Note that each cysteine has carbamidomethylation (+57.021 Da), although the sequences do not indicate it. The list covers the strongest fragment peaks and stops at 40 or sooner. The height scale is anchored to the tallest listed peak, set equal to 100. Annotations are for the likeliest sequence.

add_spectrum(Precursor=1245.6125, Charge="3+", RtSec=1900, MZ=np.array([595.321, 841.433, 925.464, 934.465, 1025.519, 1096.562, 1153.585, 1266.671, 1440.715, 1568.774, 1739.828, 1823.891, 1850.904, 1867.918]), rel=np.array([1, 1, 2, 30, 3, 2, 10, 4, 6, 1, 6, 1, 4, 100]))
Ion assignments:
* 1440.715 = y14
* 934.465 = y18^2
* 1568.774 = y30^2
* 1867.918 = b18
* 1850.904 = y18-NH3
* 925.464 = y18-H2O^2
Best candidate: LVDGTLIDAISFESSFTANPESDDGIISAAVDHVTK, tentative
Precursor neutral mass: 3733.816 Da

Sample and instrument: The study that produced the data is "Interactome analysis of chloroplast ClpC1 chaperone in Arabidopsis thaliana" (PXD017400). organism=Arabidopsis thaliana. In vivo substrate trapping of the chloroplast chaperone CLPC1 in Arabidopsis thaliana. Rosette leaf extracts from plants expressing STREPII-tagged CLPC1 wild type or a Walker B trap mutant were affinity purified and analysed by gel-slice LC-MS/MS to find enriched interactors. Sample details: material: rosette leaf, StrepTactin affinity eluate. The proteins underwent trypsin digestion. The experiment used Q Exactive as its mass spectrometer.